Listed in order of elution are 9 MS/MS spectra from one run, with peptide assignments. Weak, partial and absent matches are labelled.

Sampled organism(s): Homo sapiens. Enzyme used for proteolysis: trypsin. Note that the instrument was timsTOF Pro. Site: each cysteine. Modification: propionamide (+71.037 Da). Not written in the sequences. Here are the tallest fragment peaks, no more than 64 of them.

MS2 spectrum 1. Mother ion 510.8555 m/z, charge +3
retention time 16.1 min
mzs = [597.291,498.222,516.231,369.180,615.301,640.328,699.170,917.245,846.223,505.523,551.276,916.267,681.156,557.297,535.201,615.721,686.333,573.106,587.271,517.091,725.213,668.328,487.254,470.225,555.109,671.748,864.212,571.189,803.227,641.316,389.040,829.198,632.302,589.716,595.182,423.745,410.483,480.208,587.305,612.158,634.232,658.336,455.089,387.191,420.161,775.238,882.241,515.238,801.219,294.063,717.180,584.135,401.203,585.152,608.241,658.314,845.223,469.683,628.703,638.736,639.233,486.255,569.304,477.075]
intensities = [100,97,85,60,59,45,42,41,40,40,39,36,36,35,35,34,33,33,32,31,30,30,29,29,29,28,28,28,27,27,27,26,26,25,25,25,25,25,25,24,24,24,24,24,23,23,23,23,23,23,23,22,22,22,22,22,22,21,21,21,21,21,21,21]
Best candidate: EKEEVAEEAQSGGD plus an iron(III) ion in place of three protons (+52.911 Da), site not determined (prob. 40%) / anything else (prob. 60%)
Peaks accounted for:
mz,ion
845.223,y8
916.267,y9
387.191,b3
516.231,b4
615.301,b5
686.333,b6
369.180,b3-H2O
498.222,b4-H2O
597.291,b5-H2O
668.328,b6-H2O
587.305,a5

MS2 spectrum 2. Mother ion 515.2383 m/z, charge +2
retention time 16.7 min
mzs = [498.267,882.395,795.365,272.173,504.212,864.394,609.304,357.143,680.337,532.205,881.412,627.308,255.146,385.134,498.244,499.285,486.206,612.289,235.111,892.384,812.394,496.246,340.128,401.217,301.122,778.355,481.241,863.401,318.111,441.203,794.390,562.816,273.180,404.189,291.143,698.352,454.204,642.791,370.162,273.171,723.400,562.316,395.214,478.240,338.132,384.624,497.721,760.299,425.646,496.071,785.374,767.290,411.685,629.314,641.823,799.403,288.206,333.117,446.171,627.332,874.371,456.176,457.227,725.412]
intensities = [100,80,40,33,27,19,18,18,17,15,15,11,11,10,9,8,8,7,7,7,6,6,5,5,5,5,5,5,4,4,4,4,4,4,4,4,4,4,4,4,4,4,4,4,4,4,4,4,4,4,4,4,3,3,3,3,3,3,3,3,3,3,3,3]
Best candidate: FSN(-nh3)AEPEPR (prob. 75%) / anything else (prob. 25%)
Peaks accounted for:
mz,ion
272.173,y2
401.217,y3
498.267,y4
627.308,y5
698.352,y6
795.365,y7
882.395,y8
235.111,b2
532.205,b5
255.146,y2-NH3
481.241,y4-NH3
609.304,y5-H2O
680.337,y6-H2O
864.394,y8-H2O
504.212,a5
385.134,internal SN(-nh3)AE

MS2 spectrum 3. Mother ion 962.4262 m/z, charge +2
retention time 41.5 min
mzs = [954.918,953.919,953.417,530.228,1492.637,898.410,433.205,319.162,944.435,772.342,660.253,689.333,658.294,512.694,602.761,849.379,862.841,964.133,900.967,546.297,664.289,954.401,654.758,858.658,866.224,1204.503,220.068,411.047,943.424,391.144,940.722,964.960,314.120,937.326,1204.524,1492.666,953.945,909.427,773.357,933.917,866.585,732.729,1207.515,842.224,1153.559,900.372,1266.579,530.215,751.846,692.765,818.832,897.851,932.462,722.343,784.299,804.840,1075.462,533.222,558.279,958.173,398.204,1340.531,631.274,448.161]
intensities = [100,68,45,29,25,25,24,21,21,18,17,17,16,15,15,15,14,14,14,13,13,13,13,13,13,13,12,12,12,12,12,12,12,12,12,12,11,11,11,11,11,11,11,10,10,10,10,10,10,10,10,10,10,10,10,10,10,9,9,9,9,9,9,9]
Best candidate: none found

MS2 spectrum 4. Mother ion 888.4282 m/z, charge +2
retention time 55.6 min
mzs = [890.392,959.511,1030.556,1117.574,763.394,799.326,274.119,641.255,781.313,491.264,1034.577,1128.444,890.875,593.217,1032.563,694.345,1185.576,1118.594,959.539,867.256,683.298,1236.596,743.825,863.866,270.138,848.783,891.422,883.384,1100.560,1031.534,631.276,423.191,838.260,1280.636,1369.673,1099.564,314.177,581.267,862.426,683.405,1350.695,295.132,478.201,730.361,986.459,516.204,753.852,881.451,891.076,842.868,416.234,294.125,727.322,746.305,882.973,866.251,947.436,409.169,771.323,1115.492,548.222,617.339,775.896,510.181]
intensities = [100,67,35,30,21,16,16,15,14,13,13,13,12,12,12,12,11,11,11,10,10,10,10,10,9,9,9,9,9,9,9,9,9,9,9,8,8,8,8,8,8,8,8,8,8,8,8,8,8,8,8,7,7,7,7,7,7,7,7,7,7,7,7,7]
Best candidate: SAYSSYSAPVSSS(fo)LSVR (prob. 10%) / SAYSSYSAPVSSSLS(fo)VR (prob. 10%) / SAYSSYSAPVSS(fo)SLSVR (prob. 10%) / SAYSSYSAPVS(fo)SSLSVR (prob. 10%) / anything else (prob. 60%)
Positional isomers that this scan does not fully resolve.
Peaks accounted for for the leading candidate:
mz,ion
763.394,y7
959.511,y9
1030.556,y10
1117.574,y11
1280.636,y12
409.169,b4
746.305,b7
1099.564,y11-H2O
1100.560,y11-NH3
478.201,b5-H2O
641.255,b6-H2O
799.326,b8-H2O

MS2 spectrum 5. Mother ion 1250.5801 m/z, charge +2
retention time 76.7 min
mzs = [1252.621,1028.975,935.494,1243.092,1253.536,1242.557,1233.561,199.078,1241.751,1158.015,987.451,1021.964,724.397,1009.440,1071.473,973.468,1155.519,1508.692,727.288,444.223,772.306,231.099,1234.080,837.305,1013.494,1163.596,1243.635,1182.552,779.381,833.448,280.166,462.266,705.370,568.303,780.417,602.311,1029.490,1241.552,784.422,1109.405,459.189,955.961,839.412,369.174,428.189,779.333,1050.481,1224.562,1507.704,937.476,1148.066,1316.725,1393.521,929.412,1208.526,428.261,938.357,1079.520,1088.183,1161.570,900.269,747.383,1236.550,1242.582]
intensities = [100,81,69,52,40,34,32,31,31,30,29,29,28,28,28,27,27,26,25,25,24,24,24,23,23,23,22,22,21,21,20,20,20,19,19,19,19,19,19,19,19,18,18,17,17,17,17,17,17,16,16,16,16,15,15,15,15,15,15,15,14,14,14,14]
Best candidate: TDLNPD(-h2o)NLQGGDDLDPNYVLSSR (prob. 30%) / anything else (prob. 70%)
Peaks accounted for:
mz,ion
462.266,y4
724.397,y6
935.494,y8
1163.596,y10
1507.704,y14
1028.975,y19++
1050.481,b10

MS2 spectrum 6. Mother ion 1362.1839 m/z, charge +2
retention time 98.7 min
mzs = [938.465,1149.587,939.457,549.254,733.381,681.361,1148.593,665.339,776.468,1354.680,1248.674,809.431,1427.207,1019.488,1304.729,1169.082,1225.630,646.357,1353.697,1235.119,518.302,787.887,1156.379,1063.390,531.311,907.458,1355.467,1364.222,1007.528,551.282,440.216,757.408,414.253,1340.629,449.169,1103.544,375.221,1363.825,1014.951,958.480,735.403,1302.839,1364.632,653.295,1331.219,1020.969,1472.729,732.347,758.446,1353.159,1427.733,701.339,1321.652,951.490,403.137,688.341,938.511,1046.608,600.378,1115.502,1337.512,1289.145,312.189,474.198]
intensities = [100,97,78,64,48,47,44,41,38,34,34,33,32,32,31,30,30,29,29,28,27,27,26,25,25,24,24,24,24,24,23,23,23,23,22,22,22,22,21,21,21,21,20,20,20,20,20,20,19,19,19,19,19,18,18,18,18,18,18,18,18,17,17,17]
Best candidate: none found

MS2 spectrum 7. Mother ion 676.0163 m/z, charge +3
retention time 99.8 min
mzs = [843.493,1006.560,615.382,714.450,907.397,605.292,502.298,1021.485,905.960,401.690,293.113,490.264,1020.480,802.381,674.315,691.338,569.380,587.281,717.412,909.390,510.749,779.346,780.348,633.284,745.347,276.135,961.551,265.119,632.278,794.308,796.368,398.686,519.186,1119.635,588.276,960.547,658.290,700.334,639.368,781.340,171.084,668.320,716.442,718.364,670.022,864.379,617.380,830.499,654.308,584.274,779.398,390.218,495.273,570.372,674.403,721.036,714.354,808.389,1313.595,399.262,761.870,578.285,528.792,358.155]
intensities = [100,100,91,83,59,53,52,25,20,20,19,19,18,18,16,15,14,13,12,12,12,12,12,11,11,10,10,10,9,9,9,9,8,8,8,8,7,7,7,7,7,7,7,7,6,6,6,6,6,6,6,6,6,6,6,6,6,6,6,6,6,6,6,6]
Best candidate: FQLTDCQIYEVLS(fo)VIR (prob. 85%) / anything else (prob. 15%)
Modifications: formylation on S13
Precursor mass error: +1.5 ppm
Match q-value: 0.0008
Protein: Dihydropyrimidinase-related protein 2 (DPYSL2, Q16555)
Protein's organism: Homo sapiens
Peaks accounted for:
mz,ion
502.298,y4
615.382,y5
714.450,y6
843.493,y7
1006.560,y8
1119.635,y9
276.135,b2
490.264,b4
605.292,b5
907.397,b7
1020.480,b8
495.273,y8-NH3++
587.281,b5-H2O
265.119,internal YE-CO
293.113,internal YE
519.186,internal TDCQ

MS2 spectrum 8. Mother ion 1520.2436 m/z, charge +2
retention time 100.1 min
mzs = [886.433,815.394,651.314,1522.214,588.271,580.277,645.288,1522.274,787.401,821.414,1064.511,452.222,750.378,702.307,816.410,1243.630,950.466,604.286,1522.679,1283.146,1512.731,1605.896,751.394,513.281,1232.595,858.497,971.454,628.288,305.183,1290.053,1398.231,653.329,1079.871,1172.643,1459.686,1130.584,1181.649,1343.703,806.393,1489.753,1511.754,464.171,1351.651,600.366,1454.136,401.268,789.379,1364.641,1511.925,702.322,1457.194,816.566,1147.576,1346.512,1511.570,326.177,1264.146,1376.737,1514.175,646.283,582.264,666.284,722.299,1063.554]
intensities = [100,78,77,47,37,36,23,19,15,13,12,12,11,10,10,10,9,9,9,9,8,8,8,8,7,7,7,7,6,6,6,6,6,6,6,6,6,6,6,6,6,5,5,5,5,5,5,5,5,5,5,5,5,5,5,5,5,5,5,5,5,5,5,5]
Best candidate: (fo)-VSMELGGLAPFIVFDSANVDQAVAGAM(ox)ASK (prob. 90%)
Modifications: formylation on the N-terminus and oxidation on M27
Precursor mass error: -0.1 ppm
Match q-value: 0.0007
Protein: Succinate-semialdehyde dehydrogenase, mitochondrial (ALDH5A1, P51649)
Protein's organism: Homo sapiens
Peaks accounted for:
mz,ion
305.183,y3
452.222,y4
580.277,y6
651.314,y7
750.378,y8
821.414,y9
1064.511,y11
1283.146,y26++
588.271,b5
645.288,b6
702.307,b7
815.394,b8
886.433,b9
1243.630,b12
1489.753,b14
787.401,a8
1511.754,p-NH3++

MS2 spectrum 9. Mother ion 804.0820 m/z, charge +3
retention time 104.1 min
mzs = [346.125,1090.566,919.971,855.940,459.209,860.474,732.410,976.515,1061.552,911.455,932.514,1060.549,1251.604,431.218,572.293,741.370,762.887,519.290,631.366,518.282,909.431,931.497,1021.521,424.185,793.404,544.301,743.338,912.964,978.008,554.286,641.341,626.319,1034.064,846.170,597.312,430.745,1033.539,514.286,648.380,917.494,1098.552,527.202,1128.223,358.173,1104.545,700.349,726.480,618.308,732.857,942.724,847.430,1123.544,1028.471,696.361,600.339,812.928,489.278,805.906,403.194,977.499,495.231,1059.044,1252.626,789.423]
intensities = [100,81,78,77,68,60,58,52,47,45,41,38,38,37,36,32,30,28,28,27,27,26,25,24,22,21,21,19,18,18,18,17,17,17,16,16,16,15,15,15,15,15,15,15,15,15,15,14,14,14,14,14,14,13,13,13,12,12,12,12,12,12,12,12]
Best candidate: TEDLIQSVLTEVEAQTIEELK + a sodium ion in place of a proton (+21.982 Da) (site open) (prob. 90%)
Protein: 1-phosphatidylinositol 4,5-bisphosphate phosphodiesterase beta-1 (PLCB1, Q9NQ66)
Protein's organism: Homo sapiens
Peaks accounted for:
mz,ion
518.282,y4
631.366,y5
732.410,y6
860.474,y7
430.745,y7++
931.497,y8
1060.549,y9
762.887,y13++
855.940,y15++
919.971,y16++
976.515,y17++
1090.566,y19++
346.125,b3
459.209,b4
572.293,b5
700.349,b6
1251.604,b11
847.430,y15-NH3++
911.455,y16-NH3++
554.286,b5-H2O
544.301,a5
1061.552,y9 iso1